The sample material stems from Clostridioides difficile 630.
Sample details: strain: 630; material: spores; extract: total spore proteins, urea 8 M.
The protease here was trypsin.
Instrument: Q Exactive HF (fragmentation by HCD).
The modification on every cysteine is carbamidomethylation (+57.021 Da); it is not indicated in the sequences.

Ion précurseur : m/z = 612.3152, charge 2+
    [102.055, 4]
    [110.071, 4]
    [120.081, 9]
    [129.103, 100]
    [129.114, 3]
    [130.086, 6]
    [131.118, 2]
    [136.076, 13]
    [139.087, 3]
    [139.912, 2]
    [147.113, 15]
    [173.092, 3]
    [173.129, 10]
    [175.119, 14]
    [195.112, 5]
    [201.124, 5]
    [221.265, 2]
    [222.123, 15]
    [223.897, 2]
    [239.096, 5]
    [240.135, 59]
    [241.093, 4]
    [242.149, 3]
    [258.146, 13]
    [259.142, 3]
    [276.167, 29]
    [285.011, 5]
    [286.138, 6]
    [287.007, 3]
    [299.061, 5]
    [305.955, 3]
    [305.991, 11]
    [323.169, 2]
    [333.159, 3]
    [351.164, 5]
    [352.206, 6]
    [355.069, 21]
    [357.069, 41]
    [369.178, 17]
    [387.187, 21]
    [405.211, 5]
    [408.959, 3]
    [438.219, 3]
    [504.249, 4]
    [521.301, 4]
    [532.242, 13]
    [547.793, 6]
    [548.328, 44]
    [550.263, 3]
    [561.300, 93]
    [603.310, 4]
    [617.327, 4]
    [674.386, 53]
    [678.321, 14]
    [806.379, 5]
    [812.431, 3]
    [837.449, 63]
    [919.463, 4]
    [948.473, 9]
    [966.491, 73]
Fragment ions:
* 175.119 = y1 +R
* 276.167 = y2 +T
* 405.211 = y3 +E
* 561.300 = y5 +GV
* 674.386 = y6 +I
* 837.449 = y7 +Y
* 966.491 = y8 +E
* 547.793 = y9++ +K
* 258.146 = b2 +EK
* 387.187 = b3 +E
* 948.473 = b8
* 259.142 = y2-NH3
* 240.135 = b2-H2O
* 369.178 = b3-H2O
* 532.242 = b4-H2O
* 323.169 = b5-H2O++
* 102.055 = a1
* 603.310 = parent-H2O++
* 286.138 = internal-GVE
* 129.114 = Imm-R
* 136.076 = Imm-Y
Peptide: EKEYIGVETR - 0.99
PTMs: none; Elemental formula: C53H86N14O19; Calculated mass: 1222.6194 Da; Mass error: -2.9 ppm; Share of listed intensity explained: 56%; Bonds covered: 8 of 9; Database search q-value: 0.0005; Taxon: Clostridioides difficile; Stretches of unproven order: G6-V7